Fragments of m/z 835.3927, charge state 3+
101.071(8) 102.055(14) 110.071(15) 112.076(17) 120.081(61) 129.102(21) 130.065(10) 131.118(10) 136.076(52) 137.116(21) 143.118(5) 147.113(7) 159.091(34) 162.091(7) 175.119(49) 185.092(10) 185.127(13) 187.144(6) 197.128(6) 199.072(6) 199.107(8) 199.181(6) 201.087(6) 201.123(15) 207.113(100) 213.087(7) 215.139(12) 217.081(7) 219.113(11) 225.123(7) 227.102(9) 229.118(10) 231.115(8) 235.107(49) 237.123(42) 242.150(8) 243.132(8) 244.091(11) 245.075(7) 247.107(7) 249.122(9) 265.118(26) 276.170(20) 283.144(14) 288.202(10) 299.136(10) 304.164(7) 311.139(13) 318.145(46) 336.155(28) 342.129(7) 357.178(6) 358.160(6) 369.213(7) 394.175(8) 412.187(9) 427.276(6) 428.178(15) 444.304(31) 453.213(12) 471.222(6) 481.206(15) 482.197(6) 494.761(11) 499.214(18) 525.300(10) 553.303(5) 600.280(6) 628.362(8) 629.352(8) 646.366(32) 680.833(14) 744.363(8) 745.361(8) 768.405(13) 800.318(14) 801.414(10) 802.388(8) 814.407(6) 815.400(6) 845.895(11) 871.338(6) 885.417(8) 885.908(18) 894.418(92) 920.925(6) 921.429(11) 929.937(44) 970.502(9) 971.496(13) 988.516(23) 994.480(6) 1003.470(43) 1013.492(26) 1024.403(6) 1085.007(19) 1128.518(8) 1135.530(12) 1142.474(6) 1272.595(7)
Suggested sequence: SFTYFAPSNEAWDNLDSDIRR (confidence 0.99)
Modifications: none
Molecular formula: C111H158N30O37
Error: +6.3 ppm
Explained intensity: 70%
Order taken from the database: S1-F2, S8-N9, A11-D13, N14-D16, S17-D18, I19-R20
Labelled peaks: 175.119 is y1+; 444.304 is y3+; 646.366 is y5+; 988.516 is y8+; 494.761 is y8++; 680.833 is y11++; 745.361 is y12++; 845.895 is y14++; 894.418 is y15++; 929.937 is y16++; 1003.470 is y17++; 1085.007 is y18++; 1135.530 is y19++; 235.107 is b2+; 336.155 is b3+; 499.214 is b4+; 427.276 is y3-NH3+; 744.363 is y6-NH3+; 970.502 is y8-H2O+; 971.496 is y8-NH3+; 1272.595 is y10-NH3+; 885.417 is y15-H2O++; 885.908 is y15-NH3++; 920.925 is y16-H2O++; 921.429 is y16-NH3++; 318.145 is b3-H2O+; 481.206 is b4-H2O+; 207.113 is a2+; 471.222 is a4+; 185.092 is int(PS); 201.087 is int(EA); 201.123 is int(LD-CO); 219.113 is int(FA); 229.118 is int(LD); 237.123 is int(TY-CO); 244.091 is int(NE); 247.107 is int(TY-H2O); 249.122 is int(FT); 265.118 is int(TY); 283.144 is int(YF-CO); 299.136 is int(PSN); 311.139 is int(YF); 394.175 is int(FTY-H2O); 412.187 is int(FTY); 428.178 is int(PSNE); 102.055 is immonium E; 120.081 is immonium F; 136.076 is immonium Y; 159.091 is immonium W

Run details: The biological source of the sample is Homo sapiens. Conditions of this sample: material: breast tumour tissue (FFPE) spiked with super-SILAC mix. Fragmentation was done with HCD.